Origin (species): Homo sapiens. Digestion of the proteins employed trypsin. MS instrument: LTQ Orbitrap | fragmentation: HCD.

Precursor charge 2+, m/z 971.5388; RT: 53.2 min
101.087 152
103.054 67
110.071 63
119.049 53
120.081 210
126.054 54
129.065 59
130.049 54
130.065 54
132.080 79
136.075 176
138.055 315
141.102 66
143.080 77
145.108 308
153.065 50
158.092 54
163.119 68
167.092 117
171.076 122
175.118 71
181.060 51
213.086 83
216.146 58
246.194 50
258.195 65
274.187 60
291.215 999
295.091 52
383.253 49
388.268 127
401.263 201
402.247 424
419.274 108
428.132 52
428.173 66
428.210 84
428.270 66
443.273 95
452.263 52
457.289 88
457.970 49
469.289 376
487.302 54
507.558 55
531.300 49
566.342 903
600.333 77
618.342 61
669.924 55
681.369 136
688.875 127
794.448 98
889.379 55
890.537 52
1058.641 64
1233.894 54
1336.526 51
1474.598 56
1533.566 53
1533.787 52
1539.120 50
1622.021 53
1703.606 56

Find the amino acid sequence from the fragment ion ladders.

Neutral mass 1941.063 Da (precursor m/z 971.5388, 2+).

y series, C-terminal residue first, counted from water plus a proton (19.018):
y1 291.215: +272.197 = K(+144.10)
y2 419.274: +128.059 = Q
y3 566.342: +147.068 = F
y4 681.369: +115.027 = D
y5 794.448: +113.079 = L/I
Final y -> MH+: 1147.62 = an unassigned stretch

b ions: N-terminus first, starting mass one proton (1.007):
b1 258.195: +257.188 = L/I with the terminal +144.10
b3 487.302: +229.107 = possibly Q + T
b4 618.342: +131.040 = M
b5 890.537: +272.195 = K(+144.10)

b 890.537 plus y 794.448 differs from the neutral mass plus two protons by 258.09 = tentatively E + E

These singly charged ions give only part of the sequence: [iTRAQ4plex]-L<gap 229.107>MK[iTRAQ4plex]<gap 258.09>LDFQK[iTRAQ4plex]. Leu and Ile weigh the same, so both are written L.

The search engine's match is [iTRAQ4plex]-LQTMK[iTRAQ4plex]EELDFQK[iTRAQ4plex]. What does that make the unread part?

229.107 = QT (calculated 229.106)
258.09 = EE (calculated 258.085)
Calculated mass 1941.061 Da; observed 1941.063 Da.

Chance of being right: 0.99
Annotated peaks: 291.22 y1+; 566.34 y3+; 402.25 y2-NH3+; 469.29 b3-H2O+; 145.11 tag ion; 120.08 imm F; 401.26 y2-H2O+; 681.37 y4+; 688.88 b9++; 419.27 y2+; 794.45 y5+; 600.33 b4-H2O+; 258.20 b1+; 618.34 b4+; 274.19 y1-NH3+; 487.30 b3+; 890.54 b5+